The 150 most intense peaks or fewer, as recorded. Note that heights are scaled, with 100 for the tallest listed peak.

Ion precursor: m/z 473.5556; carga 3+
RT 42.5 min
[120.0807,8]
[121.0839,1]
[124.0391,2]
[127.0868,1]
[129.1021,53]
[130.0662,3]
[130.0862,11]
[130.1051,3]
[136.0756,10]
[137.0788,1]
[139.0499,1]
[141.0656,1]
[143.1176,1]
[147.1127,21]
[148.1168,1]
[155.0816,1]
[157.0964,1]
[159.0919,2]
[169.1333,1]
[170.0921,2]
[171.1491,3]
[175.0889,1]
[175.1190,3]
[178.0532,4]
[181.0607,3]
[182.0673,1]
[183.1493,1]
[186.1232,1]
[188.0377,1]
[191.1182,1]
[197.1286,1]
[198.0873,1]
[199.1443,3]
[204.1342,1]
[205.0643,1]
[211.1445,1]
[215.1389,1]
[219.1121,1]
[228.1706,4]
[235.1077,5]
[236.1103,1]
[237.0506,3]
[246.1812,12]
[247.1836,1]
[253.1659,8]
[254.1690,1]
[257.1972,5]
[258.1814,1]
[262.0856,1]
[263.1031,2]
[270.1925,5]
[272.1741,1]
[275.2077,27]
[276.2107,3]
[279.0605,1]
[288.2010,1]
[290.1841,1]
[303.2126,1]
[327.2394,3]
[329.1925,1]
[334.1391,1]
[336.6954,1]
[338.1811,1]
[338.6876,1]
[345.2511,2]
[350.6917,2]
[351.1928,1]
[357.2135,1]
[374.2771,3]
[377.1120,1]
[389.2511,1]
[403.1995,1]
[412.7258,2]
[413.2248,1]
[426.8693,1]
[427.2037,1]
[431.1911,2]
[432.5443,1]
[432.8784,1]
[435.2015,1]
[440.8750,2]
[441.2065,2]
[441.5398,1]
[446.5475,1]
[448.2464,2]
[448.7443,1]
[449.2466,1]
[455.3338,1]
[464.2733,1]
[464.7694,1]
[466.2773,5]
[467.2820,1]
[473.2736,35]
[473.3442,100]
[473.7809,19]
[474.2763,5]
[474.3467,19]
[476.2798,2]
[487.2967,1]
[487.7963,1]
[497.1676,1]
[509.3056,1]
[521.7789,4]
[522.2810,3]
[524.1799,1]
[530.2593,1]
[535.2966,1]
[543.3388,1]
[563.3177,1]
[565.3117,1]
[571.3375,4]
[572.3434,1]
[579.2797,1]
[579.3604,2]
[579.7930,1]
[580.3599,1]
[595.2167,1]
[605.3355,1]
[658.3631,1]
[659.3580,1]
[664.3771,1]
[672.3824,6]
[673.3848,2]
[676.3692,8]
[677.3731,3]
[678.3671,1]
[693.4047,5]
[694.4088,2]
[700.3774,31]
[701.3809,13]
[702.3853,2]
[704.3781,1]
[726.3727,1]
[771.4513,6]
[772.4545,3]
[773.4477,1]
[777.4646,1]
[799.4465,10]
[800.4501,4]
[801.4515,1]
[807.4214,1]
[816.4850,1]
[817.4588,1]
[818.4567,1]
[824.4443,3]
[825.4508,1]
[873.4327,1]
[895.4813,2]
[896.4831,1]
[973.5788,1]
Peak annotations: 147.1127: y1; 303.2126: y2; 466.2773: y3; 579.3604: y4; 290.1841: y4(2+); 693.4047: y5; 824.4443: y6; 412.7258: y6(2+); 895.4813: y7; 448.2464: y7(2+); 521.7789: y8(2+); 262.0856: b2; 377.1120: b3; 524.1799: b4; 595.2167: b5; 129.1021: y1-H2O; 130.0862: y1-NH3; 807.4214: y6-NH3; 198.0873: b2-CH4SO; 334.1391: internal DFA; 120.0807: F immonium; 136.0756: Y immonium; 121.0839: F immonium M+1; 130.1051: y1-H2O M+1; 137.0788: Y immonium M+1; 148.1168: y1 M+1; 413.2248: y6(2+) M+1; 448.7443: y7(2+) M+1; 449.2466: y7(2+) M+2; 467.2820: y3 M+1; 522.2810: y8(2+) M+1; 580.3599: y4 M+1; 694.4088: y5 M+1; 825.4508: y6 M+1; 896.4831: y7 M+1
Interpretation: NM(+15.99)DFAMNLYRK (99%)
Molecular formula: C61H95N17O18S2
Monoisotopic mass: 1417.6482 Da
Protein: Serpin peptidase inhibitor, clade A (alpha-1 antiproteinase, antitrypsin), member 10b (serpina10b, A0A8C4EM21)
Position in protein: 63-73
Measured neutral mass: 1417.645 Da
Residues whose order the peaks leave open: N1-M2

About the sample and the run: This sample is of Dicentrarchus labrax origin. Sample conditions: material: blood serum. Enzymatic digestion was performed using trypsin. The experiment used Orbitrap Exploris 480 as its mass spectrometer.